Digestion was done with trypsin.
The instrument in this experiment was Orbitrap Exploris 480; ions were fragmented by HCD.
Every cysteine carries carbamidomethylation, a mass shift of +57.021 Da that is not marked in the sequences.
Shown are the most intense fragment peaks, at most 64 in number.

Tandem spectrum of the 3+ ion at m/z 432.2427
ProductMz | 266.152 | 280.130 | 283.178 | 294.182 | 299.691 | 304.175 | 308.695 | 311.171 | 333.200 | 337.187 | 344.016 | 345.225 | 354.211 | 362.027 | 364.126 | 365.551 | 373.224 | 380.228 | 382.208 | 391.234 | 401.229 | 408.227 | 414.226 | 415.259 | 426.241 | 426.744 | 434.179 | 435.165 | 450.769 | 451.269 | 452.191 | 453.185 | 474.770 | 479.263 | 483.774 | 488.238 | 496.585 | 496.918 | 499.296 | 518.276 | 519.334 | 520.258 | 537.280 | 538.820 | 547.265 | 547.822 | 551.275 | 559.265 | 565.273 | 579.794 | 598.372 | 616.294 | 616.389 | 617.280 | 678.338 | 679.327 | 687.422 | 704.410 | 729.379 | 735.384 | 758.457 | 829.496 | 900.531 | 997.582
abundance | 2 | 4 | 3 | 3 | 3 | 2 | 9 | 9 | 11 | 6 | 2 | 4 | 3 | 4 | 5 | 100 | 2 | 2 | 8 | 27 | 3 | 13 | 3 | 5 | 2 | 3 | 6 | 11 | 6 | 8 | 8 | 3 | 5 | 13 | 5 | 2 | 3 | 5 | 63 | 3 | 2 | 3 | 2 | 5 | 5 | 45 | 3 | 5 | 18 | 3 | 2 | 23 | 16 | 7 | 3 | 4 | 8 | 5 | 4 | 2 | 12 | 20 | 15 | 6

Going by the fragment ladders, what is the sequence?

The precursor appears at m/z 432.2427 with charge 3+; its neutral mass is 1293.706 Da.

The y series is read from the C-terminus and starts from water plus a proton (19.018):
y2 294.182: +275.164 = maybe F + K; order not shown
y3 391.234: +97.052 = P
y4 519.334: +128.100 = K
y5 616.389: +97.055 = P
y6 687.422: +71.033 = A
y7 758.457: +71.035 = A
y8 829.496: +71.039 = A
y9 900.531: +71.035 = A
y10 997.582: +97.051 = P
How far from the last y ion to MH+? 297.13 = a stretch that the mass alone does not identify

That gives [297.13]PAAAAPKP[275.164]; these steps do not settle the rest.

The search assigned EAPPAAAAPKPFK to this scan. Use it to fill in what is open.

EAP weighs 297.132, for the gap of 297.13.
FK weighs 275.163, for the gap of 275.164.
The peptide's calculated mass is 1293.708 Da.

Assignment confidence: confident
Matched peaks:
294.182	y2
391.234	y3
519.334	y4
616.389	y5
308.695	y5(2+)
687.422	y6
758.457	y7
829.496	y8
900.531	y9
450.769	y9(2+)
997.582	y10
499.296	y10(2+)
333.200	y10(3+)
547.822	y11(2+)
365.551	y11(3+)
373.224	y3-H2O
280.130	b3-H2O
426.241	p-H2O(3+)
266.152	internal-APP
311.171	internal-PAAA
337.187	internal-APPA
382.208	internal-PAAAA
408.227	internal-PPAAA
479.263	internal-PPAAAA
Apparently also in the isolation window: QHDALLGAEDPK (3+, m/z 431.89): b4 452.191, y4 488.238, b5 565.273, y6 616.294, y7 729.379, b7 735.384